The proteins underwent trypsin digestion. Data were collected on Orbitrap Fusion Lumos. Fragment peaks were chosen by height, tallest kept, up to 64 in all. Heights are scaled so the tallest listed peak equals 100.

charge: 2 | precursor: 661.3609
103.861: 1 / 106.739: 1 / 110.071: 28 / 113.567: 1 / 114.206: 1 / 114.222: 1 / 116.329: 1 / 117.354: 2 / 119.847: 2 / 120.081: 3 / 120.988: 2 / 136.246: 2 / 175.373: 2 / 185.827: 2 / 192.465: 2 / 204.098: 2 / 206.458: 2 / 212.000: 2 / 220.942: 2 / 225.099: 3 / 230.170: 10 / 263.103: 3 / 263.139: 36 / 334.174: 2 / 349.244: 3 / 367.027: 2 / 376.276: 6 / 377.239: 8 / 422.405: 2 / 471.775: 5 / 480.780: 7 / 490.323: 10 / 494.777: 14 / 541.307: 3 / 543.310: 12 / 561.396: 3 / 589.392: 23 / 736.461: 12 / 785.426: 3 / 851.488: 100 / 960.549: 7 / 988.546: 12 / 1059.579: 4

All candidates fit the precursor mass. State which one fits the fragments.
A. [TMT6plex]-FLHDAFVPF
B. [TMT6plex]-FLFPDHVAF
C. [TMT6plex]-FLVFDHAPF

C

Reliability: 0.99
Assigned peaks:
| m/z | ion |
|---|---|
| 110.071 | imm. H |
| 120.081 | imm. F |
| 230.170 | tag ion |
| 263.103 | internal FD |
| 263.139 | y2 |
| 334.174 | y3 |
| 349.244 | a1 |
| 377.239 | b1 |
| 490.323 | b2 |
| 494.777 | b6(2+) |
| 561.396 | a3 |
| 589.392 | b3 |
| 736.461 | b4 |
| 851.488 | b5 |
| 960.549 | a6 |
| 988.546 | b6 |
| 1059.579 | b7 |